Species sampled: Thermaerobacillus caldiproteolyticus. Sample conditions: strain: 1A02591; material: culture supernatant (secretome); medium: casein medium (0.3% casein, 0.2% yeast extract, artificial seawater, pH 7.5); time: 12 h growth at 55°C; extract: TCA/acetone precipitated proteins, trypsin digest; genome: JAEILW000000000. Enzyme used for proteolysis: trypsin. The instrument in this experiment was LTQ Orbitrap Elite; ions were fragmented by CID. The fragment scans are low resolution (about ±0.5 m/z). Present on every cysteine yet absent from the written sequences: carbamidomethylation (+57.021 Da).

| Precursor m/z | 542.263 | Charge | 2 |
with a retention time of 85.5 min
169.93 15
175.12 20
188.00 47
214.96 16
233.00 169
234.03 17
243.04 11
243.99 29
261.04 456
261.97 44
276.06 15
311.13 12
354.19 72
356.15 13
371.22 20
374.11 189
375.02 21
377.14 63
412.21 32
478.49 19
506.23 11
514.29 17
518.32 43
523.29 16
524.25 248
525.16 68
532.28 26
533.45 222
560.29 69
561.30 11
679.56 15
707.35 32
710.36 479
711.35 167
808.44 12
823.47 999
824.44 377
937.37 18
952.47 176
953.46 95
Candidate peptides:
- MELWFTEK (prob. 99%)
Modified residues: none; Chemical formula: C51H74N10O14S; Share of listed intensity explained: 90%; Cleavages seen: 6 of 7; Protein: Polyamine aminopropyltransferase (speE, A0A7W0BXX1); Residues: 1-8; Observed mass: 1082.511 Da; Order taken from the database: T6-E7
Fragment assignments: y6 at 823.47, y5 at 710.36, b2 at 261.04, y6 iso1 at 824.44, y4 at 524.25, precursor-H2O^2+ at 533.45, b3 at 374.11, y7 at 952.47, a2 at 233.00, y5 iso1 at 711.35, y7 iso1 at 953.46, b4 at 560.29, y4 iso1 at 525.16, y3 at 377.14, y6^2+ at 412.21, b5 at 707.35, a4 at 532.28, b3 iso1 at 375.02, b7 at 937.37, b3-H2O at 356.15, b2-H2O at 243.04, b4 iso1 at 561.30